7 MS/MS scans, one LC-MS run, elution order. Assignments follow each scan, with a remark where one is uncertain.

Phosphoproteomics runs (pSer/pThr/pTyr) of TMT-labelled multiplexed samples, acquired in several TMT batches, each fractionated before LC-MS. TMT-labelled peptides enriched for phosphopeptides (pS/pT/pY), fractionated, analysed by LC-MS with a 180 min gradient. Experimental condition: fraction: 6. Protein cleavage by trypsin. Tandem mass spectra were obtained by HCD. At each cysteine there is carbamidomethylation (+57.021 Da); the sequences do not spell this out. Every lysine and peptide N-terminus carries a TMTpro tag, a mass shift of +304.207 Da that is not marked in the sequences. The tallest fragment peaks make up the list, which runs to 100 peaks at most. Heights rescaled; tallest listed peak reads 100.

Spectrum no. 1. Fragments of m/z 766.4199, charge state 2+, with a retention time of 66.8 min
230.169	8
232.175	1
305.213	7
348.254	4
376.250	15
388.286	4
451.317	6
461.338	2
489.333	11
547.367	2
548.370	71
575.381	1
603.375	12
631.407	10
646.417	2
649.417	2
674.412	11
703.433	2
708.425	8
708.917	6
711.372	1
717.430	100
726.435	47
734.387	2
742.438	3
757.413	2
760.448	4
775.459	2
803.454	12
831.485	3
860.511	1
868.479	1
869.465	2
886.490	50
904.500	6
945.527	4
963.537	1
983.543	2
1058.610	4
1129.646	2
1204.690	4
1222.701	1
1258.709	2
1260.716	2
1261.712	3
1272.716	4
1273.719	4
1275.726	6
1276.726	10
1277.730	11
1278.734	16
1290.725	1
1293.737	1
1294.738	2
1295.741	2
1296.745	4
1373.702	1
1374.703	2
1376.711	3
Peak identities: 305.213 = whole tag; 348.254 = a1; 376.250 = b1; 451.317 = y1; 461.338 = a2; 489.333 = b2; 548.370 = y2; 575.381 = a3; 603.375 = b3; 631.407 = y3-H3PO4; 646.417 = a4; 674.412 = b4; 711.372 = y3-H2O; 717.430 = p-H3PO4^2+; 757.413 = p-H2O^2+; 760.448 = y4-H3PO4; 775.459 = a5; 803.454 = b5; 831.485 = y5-H3PO4; 886.490 = b6-H3PO4; 945.527 = y6-H3PO4; 983.543 = b7-H3PO4; 1058.610 = y7-H3PO4
Interpretation: ALNAET[Phospho]PK
Estimated probability: 0.99
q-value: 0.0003; Order taken from the database: none

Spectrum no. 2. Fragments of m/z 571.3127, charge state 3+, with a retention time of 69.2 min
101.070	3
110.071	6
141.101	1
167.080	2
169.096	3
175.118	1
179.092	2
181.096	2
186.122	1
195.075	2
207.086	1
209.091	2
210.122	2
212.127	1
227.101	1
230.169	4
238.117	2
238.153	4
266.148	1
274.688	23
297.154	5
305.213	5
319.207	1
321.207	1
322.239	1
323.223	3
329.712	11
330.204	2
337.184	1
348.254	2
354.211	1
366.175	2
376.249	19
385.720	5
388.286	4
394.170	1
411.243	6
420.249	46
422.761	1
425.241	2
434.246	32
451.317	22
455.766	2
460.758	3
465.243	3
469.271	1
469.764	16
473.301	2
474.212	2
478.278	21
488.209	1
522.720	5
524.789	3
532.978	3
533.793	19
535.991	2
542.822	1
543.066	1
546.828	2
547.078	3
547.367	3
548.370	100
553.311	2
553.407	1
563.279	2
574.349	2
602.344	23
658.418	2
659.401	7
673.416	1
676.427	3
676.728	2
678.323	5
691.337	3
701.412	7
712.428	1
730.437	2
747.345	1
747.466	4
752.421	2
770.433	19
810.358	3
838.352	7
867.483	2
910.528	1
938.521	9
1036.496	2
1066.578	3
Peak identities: 101.070 = imm Q; 141.101 = int PA-CO; 169.096 = int PA; 209.091 = int PE-H2O; 227.101 = int PE; 274.688 = y2^2+; 297.154 = int PAQ; 305.213 = whole tag; 330.204 = y3-NH3^2+; 348.254 = a1; 376.249 = b1; 422.761 = y5^2+; 451.317 = y1; 473.301 = b2; 548.370 = y2; 574.349 = a3; 602.344 = b3; 658.418 = y3-H2O; 659.401 = y3-NH3; 673.416 = a4; 676.427 = y3; 701.412 = b4; 730.437 = y4-NH3; 747.466 = y4; 770.433 = b5-H3PO4; 867.483 = b6-H3PO4; 938.521 = b7-H3PO4; 1036.496 = b7; 1066.578 = b8-H3PO4
Interpretation: APEVS[Phospho]PAQPK
Estimated probability: 0.99
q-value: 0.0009; Order taken from the database: none

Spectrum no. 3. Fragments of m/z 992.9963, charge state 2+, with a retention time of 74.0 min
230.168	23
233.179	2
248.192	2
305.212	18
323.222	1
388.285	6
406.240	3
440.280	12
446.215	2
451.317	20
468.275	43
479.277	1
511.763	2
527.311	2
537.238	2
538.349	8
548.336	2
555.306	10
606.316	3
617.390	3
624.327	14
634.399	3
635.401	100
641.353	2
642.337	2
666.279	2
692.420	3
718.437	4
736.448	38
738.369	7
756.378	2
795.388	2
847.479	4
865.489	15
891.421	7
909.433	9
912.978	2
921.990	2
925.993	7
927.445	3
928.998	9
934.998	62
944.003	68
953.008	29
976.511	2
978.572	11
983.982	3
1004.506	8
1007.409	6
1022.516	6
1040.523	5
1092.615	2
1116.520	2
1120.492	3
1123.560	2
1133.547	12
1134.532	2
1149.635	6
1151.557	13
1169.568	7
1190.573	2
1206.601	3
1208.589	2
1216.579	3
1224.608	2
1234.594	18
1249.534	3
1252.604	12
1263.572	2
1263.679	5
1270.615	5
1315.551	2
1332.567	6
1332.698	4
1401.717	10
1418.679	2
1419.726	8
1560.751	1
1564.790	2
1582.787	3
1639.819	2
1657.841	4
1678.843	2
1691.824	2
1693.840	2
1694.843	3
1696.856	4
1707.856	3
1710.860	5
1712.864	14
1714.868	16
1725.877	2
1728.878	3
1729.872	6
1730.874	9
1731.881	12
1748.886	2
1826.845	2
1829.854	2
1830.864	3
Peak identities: 305.212 = whole tag; 440.280 = a1; 451.317 = y1; 468.275 = b1; 527.311 = a2; 538.349 = y2; 555.306 = b2; 617.390 = y3-H2O; 624.327 = b3-H3PO4; 635.401 = y3; 718.437 = y4-H2O; 736.448 = y4; 738.369 = b4-H3PO4; 795.388 = b5-H3PO4; 847.479 = y5-H2O; 865.489 = y5; 909.433 = b6-H3PO4; 944.003 = p-H3PO4^2+; 978.572 = y6; 983.982 = p-H2O^2+; 1007.409 = b6; 1022.516 = b7-H3PO4; 1092.615 = y7; 1120.492 = b7; 1149.635 = y8; 1151.557 = b8-H3PO4; 1249.534 = b8; 1252.604 = b9-H3PO4; 1263.679 = y9; 1332.567 = b9-H2O; 1332.698 = y10-H3PO4; 1419.726 = y11-H3PO4
Interpretation: YSS[Phospho]NGNLETPSK
Estimated probability: 0.98
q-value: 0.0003; Order taken from the database: none

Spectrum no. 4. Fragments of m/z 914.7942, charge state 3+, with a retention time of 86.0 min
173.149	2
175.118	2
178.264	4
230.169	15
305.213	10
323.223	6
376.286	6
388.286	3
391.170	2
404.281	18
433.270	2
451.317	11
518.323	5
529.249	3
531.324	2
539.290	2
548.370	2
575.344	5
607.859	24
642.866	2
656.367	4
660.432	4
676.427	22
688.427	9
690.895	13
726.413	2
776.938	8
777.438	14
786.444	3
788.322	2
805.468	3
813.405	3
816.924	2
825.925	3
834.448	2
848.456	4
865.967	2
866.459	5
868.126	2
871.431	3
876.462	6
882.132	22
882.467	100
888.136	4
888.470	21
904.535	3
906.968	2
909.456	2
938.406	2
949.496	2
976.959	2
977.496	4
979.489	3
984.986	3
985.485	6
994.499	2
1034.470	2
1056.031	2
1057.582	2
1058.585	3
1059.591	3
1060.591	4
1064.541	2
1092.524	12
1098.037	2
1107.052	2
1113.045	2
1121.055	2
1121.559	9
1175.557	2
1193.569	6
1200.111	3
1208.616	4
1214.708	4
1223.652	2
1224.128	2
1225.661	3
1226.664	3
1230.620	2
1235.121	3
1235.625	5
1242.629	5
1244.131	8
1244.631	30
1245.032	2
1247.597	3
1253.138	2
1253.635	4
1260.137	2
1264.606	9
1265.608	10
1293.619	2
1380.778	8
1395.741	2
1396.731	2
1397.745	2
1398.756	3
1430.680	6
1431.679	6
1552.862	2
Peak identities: 305.213 = whole tag; 376.286 = a1; 404.281 = b1; 451.317 = y1; 518.323 = b2; 539.290 = int PGRVE; 575.344 = b3; 607.859 = y8^2+; 660.432 = a4; 676.427 = y3; 688.427 = b4; 690.895 = y10-H3PO4^2+; 726.413 = y11-H3PO4^2+; 776.938 = y12-H3PO4^2+; 777.438 = y12-H3PO4^2+ iso1; 805.468 = y4; 816.924 = y12-H2O^2+; 825.925 = y12^2+; 834.448 = y13-H3PO4^2+; 848.456 = b5; 882.132 = p-H3PO4^3+; 904.535 = y5; 977.496 = b6; 984.986 = b16-H3PO4^2+; 985.485 = b16-H3PO4^2+ iso1; 1092.524 = b7; 1121.055 = y18-H3PO4^2+; 1175.557 = b8-H2O; 1193.569 = b8; 1214.708 = y8; 1264.606 = b9; 1265.608 = b9 iso1; 1380.778 = y10-H3PO4; 1430.680 = b11-H3PO4; 1431.679 = b11-H3PO4 iso1; 1552.862 = y12-H3PO4
Interpretation: VNGLCEDTAPS[Phospho]PGRVEPQK
Estimated probability: 0.99
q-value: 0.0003; Order taken from the database: P10-S11, P12-R14, P17-Q18

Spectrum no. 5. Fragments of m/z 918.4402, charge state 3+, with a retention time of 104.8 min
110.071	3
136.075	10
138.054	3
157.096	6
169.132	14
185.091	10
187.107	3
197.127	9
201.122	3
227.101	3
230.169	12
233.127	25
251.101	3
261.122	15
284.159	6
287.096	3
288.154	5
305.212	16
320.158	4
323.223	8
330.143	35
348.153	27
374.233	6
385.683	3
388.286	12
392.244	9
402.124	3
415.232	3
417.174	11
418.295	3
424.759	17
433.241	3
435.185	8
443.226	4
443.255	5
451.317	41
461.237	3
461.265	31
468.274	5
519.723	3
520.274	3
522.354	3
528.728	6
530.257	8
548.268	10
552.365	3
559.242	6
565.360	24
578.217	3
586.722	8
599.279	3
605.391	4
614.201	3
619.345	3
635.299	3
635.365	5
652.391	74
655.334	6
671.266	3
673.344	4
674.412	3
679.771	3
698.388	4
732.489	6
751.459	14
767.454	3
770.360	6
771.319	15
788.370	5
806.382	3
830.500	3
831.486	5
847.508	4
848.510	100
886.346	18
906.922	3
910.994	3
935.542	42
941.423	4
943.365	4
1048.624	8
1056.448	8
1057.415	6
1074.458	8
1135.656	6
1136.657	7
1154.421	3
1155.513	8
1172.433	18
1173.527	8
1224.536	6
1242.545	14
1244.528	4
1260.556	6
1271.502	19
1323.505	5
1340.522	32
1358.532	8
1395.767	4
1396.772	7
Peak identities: 136.075 = imm Y; 157.096 = int SP-CO; 169.132 = int PV-CO; 185.091 = int SP; 187.107 = int VS; 197.127 = int PV; 201.122 = int SL; 233.127 = int PY-CO; 251.101 = int YS; 261.122 = int PY; 284.159 = int VSP; 287.096 = int DGN; 288.154 = int SLS; 305.212 = whole tag; 330.143 = int SPY-H2O; 348.153 = int SPY; 392.244 = b1; 402.124 = int DDGN; 424.759 = y5^2+; 435.185 = int SPYS; 451.317 = y1; 461.237 = int PYSL; 461.265 = b2-H3PO4; 468.274 = y6^2+; 548.268 = int PYSLS; 559.242 = b2; 565.360 = y2; 614.201 = int PDDGND; 635.365 = y3-NH3; 652.391 = y3; 673.344 = b4-H3PO4; 698.388 = y10^2+; 751.459 = y4; 771.319 = b4; 788.370 = b5-H3PO4; 830.500 = y5-H2O; 831.486 = y5-NH3; 848.510 = y5; 886.346 = b5; 935.542 = y6; 943.365 = b6; 1048.624 = y7; 1057.415 = b7; 1074.458 = b8-H3PO4; 1135.656 = y8; 1136.657 = y8 iso1; 1154.421 = b8-H2O; 1172.433 = b8; 1173.527 = b9-H3PO4; 1260.556 = b10-H3PO4; 1271.502 = b9; 1340.522 = b10-H2O; 1358.532 = b10; 1395.767 = y10
Interpretation: SS[Phospho]PDDGNDVSPYSLSPVSNK
Estimated probability: 0.95
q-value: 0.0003; Order taken from the database: P3-D4, P11-Y12

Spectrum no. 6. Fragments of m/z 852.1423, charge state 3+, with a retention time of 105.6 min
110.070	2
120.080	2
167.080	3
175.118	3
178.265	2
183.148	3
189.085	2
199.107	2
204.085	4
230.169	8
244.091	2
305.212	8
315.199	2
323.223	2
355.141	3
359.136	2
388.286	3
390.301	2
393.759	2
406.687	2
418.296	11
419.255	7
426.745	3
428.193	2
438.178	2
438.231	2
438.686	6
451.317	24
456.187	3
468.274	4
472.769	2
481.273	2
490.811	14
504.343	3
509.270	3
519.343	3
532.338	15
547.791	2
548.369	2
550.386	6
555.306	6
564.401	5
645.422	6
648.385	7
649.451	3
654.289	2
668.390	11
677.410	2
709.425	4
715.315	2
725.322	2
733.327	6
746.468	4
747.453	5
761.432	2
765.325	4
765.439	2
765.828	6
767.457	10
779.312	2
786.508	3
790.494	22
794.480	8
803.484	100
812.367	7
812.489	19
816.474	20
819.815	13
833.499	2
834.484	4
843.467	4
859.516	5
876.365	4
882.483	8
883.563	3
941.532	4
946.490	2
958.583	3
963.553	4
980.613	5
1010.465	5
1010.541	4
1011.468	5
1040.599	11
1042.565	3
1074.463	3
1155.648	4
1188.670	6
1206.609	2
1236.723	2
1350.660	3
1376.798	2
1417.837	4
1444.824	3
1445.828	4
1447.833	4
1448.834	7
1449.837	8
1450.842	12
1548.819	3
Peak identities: 110.070 = imm H; 305.212 = whole tag; 419.255 = b1; 451.317 = y1; 504.343 = a2; 532.338 = b2; 550.386 = y2; 645.422 = b3
Interpretation: NILSSADYVERGQEHVK at M+1
Estimated probability: 0.55

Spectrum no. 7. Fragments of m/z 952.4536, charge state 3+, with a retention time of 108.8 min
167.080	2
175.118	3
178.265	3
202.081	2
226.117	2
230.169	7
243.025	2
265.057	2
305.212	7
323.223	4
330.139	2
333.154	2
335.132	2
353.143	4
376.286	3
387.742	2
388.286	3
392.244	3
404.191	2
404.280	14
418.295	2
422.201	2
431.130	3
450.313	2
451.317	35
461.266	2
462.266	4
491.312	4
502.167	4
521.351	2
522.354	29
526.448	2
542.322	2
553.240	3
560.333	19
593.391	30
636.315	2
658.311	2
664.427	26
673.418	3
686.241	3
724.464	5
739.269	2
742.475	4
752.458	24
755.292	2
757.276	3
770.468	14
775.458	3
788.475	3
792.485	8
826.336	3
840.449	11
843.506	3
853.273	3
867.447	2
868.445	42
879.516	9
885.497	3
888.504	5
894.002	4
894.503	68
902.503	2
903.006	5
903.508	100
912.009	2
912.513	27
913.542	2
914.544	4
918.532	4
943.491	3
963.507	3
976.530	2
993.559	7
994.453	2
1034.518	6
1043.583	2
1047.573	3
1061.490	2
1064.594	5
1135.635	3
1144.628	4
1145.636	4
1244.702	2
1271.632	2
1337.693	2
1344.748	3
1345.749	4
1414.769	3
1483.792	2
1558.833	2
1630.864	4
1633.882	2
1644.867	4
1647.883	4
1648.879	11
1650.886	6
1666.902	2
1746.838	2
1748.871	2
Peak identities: 305.212 = whole tag; 330.139 = int NSQ; 376.286 = a1; 404.280 = b1; 451.317 = y1; 491.312 = b2; 522.354 = y2; 560.333 = b3-H3PO4; 593.391 = y3; 658.311 = b3; 664.427 = y4; 770.468 = b5-H3PO4; 775.458 = y5-NH3; 792.485 = y5; 840.449 = a5; 868.445 = b5; 879.516 = y6; 976.530 = y7-NH3; 993.559 = y7; 994.453 = y17^2+; 1034.518 = b7-H3PO4; 1047.573 = y8-NH3; 1064.594 = y8; 1135.635 = y9; 1337.693 = y11
Interpretation: VSS[Phospho]PLPS[Phospho]PSAMSDAANSQAAAK
Estimated probability: 0.90
Other candidates: VSS[Phospho]PLPSPS[Phospho]AMSDAANSQAAAK 0.05
The doubt is over which residue is modified.
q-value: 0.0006; Order taken from the database: P4-L5, P6-M11, S12-D13